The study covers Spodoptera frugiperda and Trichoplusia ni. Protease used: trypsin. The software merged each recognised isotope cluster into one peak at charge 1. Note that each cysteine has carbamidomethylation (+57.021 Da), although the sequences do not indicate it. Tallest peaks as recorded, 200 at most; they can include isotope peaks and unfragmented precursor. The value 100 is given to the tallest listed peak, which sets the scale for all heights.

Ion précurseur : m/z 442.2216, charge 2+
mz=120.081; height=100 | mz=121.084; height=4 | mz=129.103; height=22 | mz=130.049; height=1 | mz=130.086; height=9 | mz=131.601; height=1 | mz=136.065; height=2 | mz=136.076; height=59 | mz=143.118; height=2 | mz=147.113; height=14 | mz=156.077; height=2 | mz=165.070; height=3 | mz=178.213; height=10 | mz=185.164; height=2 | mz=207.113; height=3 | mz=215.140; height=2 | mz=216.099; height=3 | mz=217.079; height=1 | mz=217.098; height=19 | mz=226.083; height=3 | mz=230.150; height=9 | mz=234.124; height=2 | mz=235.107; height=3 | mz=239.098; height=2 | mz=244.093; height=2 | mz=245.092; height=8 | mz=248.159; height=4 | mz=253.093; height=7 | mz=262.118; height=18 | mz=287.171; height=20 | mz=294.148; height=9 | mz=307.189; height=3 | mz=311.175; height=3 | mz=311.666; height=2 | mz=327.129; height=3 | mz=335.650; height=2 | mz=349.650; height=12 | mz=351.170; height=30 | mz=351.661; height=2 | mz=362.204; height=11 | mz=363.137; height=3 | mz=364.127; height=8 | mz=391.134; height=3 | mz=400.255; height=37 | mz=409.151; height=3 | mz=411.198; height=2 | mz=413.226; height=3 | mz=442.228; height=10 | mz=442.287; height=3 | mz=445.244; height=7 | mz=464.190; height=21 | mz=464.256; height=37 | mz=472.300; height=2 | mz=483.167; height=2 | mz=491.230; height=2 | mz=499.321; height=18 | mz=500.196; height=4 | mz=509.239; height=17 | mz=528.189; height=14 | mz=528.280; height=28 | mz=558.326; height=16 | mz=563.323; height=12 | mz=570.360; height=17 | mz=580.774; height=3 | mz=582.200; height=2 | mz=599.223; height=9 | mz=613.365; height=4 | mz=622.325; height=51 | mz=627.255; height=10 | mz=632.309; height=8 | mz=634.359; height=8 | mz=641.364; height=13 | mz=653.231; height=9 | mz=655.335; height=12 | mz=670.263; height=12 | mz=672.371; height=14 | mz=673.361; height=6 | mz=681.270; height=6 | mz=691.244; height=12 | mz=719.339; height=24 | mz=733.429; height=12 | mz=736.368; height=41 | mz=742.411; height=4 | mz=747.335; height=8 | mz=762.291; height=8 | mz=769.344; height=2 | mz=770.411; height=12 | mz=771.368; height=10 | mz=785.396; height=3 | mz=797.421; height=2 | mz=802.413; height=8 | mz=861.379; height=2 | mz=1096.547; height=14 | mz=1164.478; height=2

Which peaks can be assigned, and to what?
imm F 120.081 | imm F 13C 121.084 | y1-18 129.103 | y1-17 130.086 | y1 147.113 | y2-18 230.150 | a2 234.124 | b2-17 245.092 | y2 248.159 | b2 262.118 | y5(2+) 311.666 | y3 362.204 | y4-64 445.244 | y4-18 491.230 | y4 509.239 | y5-64 558.326 | y5 622.325 | y6-64 672.371 | y6-17 719.339 | y6 736.368

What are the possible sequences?
FNLM(ox)NTK
Match confidence: very high
Other candidates: n/a